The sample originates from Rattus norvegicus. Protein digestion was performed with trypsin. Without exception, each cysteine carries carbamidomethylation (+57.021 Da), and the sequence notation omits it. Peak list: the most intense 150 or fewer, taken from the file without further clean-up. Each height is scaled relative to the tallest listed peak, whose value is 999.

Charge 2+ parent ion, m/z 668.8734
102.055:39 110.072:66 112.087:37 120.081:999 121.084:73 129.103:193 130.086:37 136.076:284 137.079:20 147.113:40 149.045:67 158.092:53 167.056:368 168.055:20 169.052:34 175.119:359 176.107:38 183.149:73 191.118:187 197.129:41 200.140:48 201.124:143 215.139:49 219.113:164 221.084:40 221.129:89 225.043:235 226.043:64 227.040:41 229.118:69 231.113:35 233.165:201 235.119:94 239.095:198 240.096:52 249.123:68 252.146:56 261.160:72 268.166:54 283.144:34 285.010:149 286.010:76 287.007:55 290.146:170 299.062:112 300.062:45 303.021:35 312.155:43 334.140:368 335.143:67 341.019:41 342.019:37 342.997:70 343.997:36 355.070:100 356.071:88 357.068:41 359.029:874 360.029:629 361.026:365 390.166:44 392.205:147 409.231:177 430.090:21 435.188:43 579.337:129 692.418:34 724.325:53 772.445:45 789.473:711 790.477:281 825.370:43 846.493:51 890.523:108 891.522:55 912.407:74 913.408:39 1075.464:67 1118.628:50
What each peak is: 175.12 -> y1+ +R, 409.23 -> y3+ +PH, 579.34 -> y5+ +GL, 692.42 -> y6+ +I, 789.47 -> y7+ +P, 890.52 -> y8+ +T, 1118.63 -> y10+ +DL, 219.11 -> b2+ +FA, 334.14 -> b3+ +D, 158.09 -> y1-NH3+, 392.21 -> y3-NH3+, 772.45 -> y7-NH3+, 191.12 -> a2+, 197.13 -> LT-H2O internal, 201.12 -> DL-CO internal, 215.14 -> LT internal, 229.12 -> DL internal, 235.12 -> PH internal, 268.17 -> PIG internal, 110.07 -> imm H, 112.09 -> imm R-NH3, 120.08 -> imm F, 121.08 -> imm F iso1, 335.14 -> b3+ iso1, 790.48 -> y7+ iso1, 891.52 -> y8+ iso1
Shortlist:
  FADLTPIGLPHR [0.99]
Mods: none
Chemical formula: C62H97N17O16
Protein match: Cytochrome P450 2B12 (Cyp2b12, P33272)
Residues: 360-371
Protein's organism: Rattus norvegicus
Neutral mass: 1335.732 Da